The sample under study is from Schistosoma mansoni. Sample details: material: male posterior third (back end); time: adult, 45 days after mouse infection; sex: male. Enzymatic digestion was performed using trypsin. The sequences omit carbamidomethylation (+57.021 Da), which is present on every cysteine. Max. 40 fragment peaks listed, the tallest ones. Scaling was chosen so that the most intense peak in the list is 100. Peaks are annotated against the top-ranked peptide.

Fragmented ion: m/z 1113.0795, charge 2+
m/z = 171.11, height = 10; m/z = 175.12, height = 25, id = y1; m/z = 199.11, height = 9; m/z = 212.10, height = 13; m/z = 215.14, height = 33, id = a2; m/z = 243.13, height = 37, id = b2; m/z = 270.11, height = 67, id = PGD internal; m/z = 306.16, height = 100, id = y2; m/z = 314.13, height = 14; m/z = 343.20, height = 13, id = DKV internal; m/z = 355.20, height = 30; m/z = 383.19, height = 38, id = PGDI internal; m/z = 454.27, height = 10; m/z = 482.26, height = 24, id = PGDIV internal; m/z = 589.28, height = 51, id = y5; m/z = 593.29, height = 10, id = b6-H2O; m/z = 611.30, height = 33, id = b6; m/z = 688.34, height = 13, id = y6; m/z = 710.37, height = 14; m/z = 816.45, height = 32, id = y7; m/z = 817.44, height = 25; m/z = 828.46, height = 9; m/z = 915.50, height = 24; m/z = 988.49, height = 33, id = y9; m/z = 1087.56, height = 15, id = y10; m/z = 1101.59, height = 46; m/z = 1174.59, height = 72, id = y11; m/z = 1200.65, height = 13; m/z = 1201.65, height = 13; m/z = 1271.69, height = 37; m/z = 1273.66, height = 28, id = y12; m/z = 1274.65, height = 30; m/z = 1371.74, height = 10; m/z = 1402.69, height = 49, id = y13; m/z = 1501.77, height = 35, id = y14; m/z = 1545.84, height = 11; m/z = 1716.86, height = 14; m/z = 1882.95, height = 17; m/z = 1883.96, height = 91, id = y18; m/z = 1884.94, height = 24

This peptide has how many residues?
21 residues in total.

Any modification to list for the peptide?
Modifications to report: none.

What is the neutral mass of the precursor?
Neutral mass: 2224.144 Da; formula: (m/z − 1.00728) × 2.

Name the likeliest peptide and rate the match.
ELVPGDIVEVSVGDKVPADMR (0.99)
Probable second peptide in the scan: LGVSANSVHGYVIGEHGDSSVAVWSNVNVAGVR [z=3] - b2 171.11, y9 915.50, y10 1101.59, y11 1200.65, y12 1271.69, y17 1716.86